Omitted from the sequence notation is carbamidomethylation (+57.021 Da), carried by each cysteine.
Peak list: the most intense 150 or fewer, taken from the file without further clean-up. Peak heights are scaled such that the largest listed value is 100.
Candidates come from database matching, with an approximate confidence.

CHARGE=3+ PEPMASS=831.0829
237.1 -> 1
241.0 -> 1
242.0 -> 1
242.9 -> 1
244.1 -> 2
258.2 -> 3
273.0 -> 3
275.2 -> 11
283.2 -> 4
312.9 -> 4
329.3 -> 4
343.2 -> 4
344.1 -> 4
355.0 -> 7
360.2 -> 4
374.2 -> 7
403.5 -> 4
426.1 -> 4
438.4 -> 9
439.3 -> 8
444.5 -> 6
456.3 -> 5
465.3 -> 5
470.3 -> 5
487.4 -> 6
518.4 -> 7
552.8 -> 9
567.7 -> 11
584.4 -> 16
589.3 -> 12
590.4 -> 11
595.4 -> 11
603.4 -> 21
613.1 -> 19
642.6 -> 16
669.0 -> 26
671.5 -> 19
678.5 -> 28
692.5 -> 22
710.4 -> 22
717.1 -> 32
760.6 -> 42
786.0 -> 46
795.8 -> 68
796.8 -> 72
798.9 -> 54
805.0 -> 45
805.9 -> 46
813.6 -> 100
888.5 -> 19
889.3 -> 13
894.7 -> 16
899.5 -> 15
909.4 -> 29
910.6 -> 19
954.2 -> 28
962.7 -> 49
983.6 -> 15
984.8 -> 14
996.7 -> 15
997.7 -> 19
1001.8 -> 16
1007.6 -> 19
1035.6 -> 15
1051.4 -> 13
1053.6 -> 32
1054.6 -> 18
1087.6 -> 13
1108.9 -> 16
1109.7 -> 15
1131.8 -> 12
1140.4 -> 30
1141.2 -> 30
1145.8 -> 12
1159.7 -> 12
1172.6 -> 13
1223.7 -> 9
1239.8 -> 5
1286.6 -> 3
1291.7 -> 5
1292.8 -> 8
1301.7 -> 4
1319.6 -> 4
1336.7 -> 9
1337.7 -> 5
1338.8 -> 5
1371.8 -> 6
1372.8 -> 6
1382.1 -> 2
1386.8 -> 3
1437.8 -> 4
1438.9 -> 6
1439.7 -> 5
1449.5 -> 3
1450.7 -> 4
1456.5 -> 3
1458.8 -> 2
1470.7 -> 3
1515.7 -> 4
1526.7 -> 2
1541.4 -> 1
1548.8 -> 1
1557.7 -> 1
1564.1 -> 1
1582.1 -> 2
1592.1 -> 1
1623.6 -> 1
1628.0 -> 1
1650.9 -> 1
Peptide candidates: {"QM(+15.99)DQQLQYTALTGSPNNPLVQK isolated at M+1": 0.99}
Elemental formula: C106H172N30O37S
Monoisotopic mass: 2489.2220 Da
Explained intensity: 27%
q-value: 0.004
Protein's organism: Saccharomyces cerevisiae
Residues whose order the peaks leave open: Q1-L6, P15-N17, Q21-K22
Fragment ions: 275.2 y2 | 374.2 y3 | 470.3 y4-NH3 | 487.4 y4 | 584.4 y5 | 669.0 b11++ | 710.4 b12-H2O++ | 760.6 b6 | 888.5 b7 | 889.3 b7 M+1 | 909.4 y8 | 910.6 y8 M+1 | 954.2 b17++ | 996.7 y9 | 1035.6 y10-H2O | 1051.4 b8 | 1053.6 y10 | 1054.6 y10 M+1 | 1108.9 b20++ | 1172.6 b21++ or y21-H2O++ | 1223.7 b10 | 1319.6 b11-NH3 | 1336.7 b11 | 1337.7 b11 M+1 | 1338.8 y13 | 1437.8 b12

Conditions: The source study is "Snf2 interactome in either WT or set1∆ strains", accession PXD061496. Taxonomy: Saccharomyces cerevisiae. The study asks whether the histone H3K4 methyltransferase complex SET1C/COMPASS interacts with and methylates the SWI/SNF remodeler subunit Snf2 in vivo. GFP-tagged Snf2 was affinity-purified with GFP nanobodies from wild-type and set1 deletion yeast strains (three biological replicates each, plus untagged controls), and co-purifying proteins and modifications were identified by LC-MS/MS. Sample details: material: Snf2-GFP affinity purification; extract: GFP nanobody pull-down, in-gel trypsin digest. Protease used: trypsin. Run on Orbitrap Fusion. Fragment masses are of low resolution, good to about 0.5 m/z.